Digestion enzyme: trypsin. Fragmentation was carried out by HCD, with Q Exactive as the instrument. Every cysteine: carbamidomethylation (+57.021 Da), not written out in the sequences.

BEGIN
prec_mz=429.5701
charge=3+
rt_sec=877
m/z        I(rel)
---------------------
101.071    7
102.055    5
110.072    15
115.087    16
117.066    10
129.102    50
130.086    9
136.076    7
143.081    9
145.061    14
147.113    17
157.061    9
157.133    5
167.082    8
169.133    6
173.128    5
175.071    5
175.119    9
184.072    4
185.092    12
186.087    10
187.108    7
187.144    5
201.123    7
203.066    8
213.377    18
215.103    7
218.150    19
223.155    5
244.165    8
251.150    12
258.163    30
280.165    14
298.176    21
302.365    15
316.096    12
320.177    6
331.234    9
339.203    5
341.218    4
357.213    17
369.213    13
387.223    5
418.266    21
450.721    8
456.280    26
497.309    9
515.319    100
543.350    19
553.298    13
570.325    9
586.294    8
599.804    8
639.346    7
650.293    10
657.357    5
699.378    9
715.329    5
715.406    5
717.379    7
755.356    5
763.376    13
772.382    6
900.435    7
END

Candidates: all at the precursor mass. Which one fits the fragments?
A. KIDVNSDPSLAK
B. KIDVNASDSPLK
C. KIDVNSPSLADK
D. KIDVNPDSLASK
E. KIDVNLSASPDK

A = KIDVNSDPSLAK. The matched b and y ions number 12 for A, 5 for B, 6 for C, 6 for D and 5 for E.

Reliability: very strong
Fragment matches: 515.319 is y5, 129.102 is y1-H2O, 258.163 is y5^2, 456.280 is b4, 418.266 is y4, 298.176 is PSL internal, 218.150 is y2, 147.113 is y1, 357.213 is b3, 280.165 is PSL-H2O internal, 553.298 is b5-NH3, 369.213 is PSLA internal, 185.092 is PS internal, 570.325 is b5, 497.309 is y5-H2O, 130.086 is y1-NH3, 331.234 is y3, 203.066 is SD internal, 167.082 is PS-H2O internal, 639.346 is b6-H2O, 187.108 is DV-CO internal, 215.103 is DV internal, 717.379 is y7, 201.123 is y2-NH3, 320.177 is b6-H2O^2, 772.382 is b7, 339.203 is b3-H2O, 755.356 is b7-NH3, 657.357 is b6, 175.071 is SD-CO internal